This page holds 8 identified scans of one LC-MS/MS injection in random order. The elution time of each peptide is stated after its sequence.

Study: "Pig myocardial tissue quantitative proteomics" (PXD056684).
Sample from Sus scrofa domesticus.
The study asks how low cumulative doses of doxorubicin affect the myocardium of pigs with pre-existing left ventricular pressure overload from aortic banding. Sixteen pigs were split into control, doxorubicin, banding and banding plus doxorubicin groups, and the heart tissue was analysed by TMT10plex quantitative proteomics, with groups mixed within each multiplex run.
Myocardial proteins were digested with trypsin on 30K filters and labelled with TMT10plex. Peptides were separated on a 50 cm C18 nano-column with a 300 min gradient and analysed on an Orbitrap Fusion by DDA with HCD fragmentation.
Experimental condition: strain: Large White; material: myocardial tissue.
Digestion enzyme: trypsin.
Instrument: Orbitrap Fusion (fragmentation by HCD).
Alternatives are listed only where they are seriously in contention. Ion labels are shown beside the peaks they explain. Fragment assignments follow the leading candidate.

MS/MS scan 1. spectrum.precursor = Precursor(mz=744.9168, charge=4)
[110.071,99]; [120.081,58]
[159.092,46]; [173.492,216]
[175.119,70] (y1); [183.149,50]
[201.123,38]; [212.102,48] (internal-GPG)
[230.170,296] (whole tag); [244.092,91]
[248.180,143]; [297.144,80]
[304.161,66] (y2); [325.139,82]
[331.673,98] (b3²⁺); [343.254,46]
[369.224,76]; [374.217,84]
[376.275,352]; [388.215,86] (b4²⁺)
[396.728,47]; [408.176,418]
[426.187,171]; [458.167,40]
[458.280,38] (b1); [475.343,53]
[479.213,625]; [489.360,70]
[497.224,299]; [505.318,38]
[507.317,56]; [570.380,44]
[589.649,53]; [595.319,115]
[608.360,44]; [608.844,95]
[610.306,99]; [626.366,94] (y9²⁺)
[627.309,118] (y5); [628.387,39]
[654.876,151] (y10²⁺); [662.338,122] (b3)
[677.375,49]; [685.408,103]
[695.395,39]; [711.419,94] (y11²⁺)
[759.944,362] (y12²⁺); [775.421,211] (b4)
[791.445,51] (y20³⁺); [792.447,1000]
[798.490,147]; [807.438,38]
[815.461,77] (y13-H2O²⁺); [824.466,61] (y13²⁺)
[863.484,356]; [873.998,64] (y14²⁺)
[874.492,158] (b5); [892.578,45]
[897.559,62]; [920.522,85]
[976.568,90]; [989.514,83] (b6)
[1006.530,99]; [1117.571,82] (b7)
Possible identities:
1. [TMT6plex]-K[Succinyl]M[Oxidation]GLVDQLVEPLGPGLK[TMT6plex]PPEER: 0.90
tR = 185.4 min

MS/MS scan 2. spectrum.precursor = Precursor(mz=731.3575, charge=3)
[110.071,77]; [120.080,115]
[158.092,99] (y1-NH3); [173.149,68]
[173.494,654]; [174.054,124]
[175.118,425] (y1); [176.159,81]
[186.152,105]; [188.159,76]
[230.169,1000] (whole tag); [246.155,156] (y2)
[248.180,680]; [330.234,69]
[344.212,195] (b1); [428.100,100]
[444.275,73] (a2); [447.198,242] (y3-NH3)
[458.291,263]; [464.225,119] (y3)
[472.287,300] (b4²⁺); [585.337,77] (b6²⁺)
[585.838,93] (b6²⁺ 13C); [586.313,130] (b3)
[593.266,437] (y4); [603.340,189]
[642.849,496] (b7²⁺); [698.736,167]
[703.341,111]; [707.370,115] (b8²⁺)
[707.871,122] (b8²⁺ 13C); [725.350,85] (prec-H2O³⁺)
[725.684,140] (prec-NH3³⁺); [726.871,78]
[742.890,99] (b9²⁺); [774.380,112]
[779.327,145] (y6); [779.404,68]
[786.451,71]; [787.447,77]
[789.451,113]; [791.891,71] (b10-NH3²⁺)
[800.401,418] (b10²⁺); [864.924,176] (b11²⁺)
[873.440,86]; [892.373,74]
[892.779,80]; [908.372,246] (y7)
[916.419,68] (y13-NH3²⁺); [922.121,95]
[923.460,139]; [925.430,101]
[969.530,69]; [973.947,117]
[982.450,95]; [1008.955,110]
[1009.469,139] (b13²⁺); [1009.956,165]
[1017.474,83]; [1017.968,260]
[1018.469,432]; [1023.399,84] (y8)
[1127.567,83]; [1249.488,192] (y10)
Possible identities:
1. [TMT6plex]-NQNK[TMT6plex]PEDEADEW[Dioxidation]AR: 0.90
tR = 41.8 min

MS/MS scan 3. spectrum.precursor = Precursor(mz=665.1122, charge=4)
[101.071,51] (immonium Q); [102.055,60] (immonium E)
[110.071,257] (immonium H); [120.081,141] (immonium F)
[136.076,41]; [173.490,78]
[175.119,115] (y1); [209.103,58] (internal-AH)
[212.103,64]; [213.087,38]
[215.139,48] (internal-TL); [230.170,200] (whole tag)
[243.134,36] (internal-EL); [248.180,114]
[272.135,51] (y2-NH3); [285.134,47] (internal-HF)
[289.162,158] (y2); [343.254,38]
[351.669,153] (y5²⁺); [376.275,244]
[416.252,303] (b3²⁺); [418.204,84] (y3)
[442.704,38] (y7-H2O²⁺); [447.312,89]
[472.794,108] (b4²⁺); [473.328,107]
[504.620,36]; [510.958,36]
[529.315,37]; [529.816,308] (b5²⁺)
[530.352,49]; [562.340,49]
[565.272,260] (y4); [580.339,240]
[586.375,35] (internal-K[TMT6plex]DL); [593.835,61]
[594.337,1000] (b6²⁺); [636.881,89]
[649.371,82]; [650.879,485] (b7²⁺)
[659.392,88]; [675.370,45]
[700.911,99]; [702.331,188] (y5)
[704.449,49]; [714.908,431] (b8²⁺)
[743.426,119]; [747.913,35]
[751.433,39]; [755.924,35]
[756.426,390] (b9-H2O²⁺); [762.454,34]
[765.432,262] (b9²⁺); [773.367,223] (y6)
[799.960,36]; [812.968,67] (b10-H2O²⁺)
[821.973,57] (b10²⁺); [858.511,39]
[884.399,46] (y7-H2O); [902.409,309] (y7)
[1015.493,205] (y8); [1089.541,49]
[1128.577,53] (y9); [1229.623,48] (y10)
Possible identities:
1. [TMT6plex]-EK[TMT6plex]DLNELQTLIEAHFENR: 0.99
tR = 177.8 min

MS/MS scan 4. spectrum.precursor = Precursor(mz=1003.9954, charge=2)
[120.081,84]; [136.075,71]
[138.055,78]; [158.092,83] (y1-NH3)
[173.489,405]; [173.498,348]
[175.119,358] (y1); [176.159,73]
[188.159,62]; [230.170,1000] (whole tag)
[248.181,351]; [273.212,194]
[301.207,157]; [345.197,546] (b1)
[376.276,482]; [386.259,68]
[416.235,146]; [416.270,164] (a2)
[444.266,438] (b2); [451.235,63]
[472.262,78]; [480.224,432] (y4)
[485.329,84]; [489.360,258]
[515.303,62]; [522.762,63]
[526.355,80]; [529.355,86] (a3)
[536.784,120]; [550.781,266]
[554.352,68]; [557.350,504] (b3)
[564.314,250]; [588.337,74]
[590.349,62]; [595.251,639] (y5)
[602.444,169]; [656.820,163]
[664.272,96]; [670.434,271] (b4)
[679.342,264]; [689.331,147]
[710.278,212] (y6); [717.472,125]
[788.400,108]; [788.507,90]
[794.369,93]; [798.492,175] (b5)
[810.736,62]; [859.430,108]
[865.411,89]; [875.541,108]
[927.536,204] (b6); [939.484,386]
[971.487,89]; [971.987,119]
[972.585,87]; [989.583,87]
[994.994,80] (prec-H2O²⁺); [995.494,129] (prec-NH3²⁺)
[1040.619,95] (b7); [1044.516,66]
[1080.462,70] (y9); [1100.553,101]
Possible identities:
1. [TMT6plex]-DVILQELQEN[Deamidated]DSSMR: 0.99
tR = 155.0 min

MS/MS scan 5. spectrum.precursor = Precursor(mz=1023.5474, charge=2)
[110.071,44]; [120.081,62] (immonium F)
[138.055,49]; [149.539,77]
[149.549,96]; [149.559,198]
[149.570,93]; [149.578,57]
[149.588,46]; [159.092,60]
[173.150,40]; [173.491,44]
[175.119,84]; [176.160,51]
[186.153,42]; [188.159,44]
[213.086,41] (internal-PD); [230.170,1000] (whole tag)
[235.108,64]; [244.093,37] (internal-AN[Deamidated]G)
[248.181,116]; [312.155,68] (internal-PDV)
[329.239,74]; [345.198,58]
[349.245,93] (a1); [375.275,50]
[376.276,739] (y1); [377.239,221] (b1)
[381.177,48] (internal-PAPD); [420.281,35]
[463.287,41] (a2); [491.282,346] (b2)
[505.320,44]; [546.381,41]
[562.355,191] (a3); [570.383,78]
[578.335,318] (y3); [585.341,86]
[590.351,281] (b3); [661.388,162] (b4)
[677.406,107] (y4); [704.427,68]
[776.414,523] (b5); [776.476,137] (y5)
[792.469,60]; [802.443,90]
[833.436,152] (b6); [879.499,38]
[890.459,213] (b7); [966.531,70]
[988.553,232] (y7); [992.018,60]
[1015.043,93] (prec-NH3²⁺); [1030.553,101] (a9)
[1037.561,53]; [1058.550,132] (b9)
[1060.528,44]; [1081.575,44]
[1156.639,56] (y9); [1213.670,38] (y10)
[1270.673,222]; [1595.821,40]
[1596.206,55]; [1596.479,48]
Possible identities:
1. [TMT6plex]-FNVAN[Deamidated]GGPAPDVVSDK[TMT6plex]: 0.99
tR = 126.0 min

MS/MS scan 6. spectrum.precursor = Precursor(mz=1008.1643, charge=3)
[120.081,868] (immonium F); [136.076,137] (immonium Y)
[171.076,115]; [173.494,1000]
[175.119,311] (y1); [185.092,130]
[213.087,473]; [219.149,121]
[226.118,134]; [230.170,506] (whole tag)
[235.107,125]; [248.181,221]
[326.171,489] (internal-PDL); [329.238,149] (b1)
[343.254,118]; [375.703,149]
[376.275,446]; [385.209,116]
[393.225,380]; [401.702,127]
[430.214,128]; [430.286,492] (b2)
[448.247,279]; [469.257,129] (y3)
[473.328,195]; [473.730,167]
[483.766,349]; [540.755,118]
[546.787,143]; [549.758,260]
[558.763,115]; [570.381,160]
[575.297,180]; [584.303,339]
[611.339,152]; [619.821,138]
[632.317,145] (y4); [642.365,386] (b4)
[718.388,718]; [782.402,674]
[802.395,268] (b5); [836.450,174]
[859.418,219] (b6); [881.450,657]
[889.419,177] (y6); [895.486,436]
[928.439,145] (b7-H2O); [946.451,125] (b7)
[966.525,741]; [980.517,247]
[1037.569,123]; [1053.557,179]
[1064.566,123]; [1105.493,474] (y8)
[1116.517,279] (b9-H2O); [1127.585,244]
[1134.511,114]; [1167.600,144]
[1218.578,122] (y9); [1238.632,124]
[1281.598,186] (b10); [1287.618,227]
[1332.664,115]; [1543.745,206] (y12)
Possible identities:
1. [TMT6plex]-VTPN[Deamidated]C[Carbamidomethyl]GSTSFVVPDLISEQEYFFR: 0.95
tR = 297.9 min

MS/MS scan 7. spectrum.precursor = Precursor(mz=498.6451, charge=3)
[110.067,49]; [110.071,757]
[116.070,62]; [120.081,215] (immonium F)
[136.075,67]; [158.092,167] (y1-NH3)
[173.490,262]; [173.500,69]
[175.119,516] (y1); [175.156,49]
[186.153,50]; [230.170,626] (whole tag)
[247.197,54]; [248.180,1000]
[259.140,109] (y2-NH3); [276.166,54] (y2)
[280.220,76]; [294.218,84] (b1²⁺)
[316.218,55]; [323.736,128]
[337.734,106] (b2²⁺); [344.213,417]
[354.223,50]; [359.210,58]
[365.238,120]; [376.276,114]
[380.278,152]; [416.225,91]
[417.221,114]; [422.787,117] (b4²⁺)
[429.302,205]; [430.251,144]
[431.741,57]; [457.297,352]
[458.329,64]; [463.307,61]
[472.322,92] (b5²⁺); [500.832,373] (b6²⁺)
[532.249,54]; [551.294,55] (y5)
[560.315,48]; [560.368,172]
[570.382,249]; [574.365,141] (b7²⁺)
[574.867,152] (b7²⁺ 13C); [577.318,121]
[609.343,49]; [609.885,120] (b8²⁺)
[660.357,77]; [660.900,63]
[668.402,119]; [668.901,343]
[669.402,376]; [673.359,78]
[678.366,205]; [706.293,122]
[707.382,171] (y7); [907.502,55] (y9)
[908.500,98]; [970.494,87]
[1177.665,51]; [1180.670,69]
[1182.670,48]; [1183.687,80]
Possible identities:
1. [TMT6plex]-K[TMT6plex]SIGVGFATR: 0.99
tR = 59.4 min

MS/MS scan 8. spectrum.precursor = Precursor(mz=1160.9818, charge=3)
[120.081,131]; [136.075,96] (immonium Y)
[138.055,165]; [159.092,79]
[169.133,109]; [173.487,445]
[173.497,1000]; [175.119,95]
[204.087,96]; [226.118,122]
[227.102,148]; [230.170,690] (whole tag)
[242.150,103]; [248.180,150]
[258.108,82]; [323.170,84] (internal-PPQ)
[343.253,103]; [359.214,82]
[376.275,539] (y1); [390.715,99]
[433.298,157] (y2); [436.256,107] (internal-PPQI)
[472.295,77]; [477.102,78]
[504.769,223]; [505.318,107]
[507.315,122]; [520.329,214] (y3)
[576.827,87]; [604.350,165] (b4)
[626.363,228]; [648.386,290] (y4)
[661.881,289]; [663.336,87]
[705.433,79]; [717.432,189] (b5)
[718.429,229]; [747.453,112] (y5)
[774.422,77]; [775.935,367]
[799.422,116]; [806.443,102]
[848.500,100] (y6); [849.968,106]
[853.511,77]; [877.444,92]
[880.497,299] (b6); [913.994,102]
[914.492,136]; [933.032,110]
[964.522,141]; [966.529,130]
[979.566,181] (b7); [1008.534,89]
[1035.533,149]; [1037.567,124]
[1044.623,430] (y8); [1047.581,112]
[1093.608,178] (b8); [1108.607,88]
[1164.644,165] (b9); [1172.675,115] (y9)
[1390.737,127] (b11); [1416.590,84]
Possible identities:
1. [TMT6plex]-SSVTLYVNAPEPPQILQELQPVTVQSGK[TMT6plex]: 0.99
tR = 252.7 min